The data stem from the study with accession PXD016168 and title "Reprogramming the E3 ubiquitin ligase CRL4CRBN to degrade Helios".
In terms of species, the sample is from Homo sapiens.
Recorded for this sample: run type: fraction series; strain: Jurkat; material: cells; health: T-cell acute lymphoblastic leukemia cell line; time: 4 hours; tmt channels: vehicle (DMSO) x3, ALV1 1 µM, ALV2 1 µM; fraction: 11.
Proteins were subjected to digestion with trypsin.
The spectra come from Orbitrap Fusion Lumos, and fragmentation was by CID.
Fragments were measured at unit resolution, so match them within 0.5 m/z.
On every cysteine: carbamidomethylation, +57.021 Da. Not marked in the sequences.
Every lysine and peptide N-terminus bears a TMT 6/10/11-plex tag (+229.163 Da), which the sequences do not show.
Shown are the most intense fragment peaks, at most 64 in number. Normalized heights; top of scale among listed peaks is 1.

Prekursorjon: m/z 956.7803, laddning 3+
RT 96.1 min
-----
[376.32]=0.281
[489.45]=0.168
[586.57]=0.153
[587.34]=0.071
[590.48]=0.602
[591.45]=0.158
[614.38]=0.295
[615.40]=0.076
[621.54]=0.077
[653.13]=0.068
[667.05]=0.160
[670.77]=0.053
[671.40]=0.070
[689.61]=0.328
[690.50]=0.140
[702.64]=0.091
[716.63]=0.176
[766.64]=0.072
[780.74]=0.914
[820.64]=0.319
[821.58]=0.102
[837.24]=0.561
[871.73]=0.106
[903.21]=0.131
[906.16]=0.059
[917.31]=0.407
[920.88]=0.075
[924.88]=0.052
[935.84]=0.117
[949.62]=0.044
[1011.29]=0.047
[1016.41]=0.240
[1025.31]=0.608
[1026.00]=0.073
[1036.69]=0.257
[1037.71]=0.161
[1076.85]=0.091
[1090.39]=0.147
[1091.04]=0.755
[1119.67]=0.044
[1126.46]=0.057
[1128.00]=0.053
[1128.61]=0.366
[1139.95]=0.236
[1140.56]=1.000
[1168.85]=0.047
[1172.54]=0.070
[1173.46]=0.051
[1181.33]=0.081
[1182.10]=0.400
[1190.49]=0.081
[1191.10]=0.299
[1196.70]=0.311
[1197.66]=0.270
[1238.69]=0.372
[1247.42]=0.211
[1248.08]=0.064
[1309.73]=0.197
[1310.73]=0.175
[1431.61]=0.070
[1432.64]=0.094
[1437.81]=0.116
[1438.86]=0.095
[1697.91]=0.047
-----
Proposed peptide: CSHPCGEDCVQLCSEMVTIK
Estimated confidence: 99%
PTMs: only the fixed ones; Precursor mass error: +1.4 ppm; Intensity explained: 60%; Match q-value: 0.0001; Protein: NFX1-type zinc finger-containing protein 1 (ZNFX1, Q9P2E3); Organism: Homo sapiens; Residues the ladder does not order: C1-H3, P4-D8
What each peak is: 376.32 is y1 | 489.45 is y2 | 590.48 is y3 | 591.45 is y3 13C | 614.38 is b3 | 615.40 is b3 13C | 667.05 is b9++ | 689.61 is y4 | 690.50 is y4 13C | 716.63 is b10++ | 780.74 is b11++ | 820.64 is y5 | 821.58 is y5 13C | 837.24 is b12++ | 917.31 is b13++ | 949.62 is y6 | 1025.31 is b15++ | 1036.69 is y7 | 1037.71 is y7 13C | 1090.39 is b16++ | 1128.00 is y17++ | 1139.95 is b17++ | 1172.54 is b8 | 1173.46 is b8 13C | 1190.49 is b18++ | 1196.70 is y8 | 1197.66 is y8 13C | 1247.42 is b19++ | 1309.73 is y9 | 1310.73 is y9 13C | 1431.61 is b10 | 1437.81 is y10 | 1438.86 is y10 13C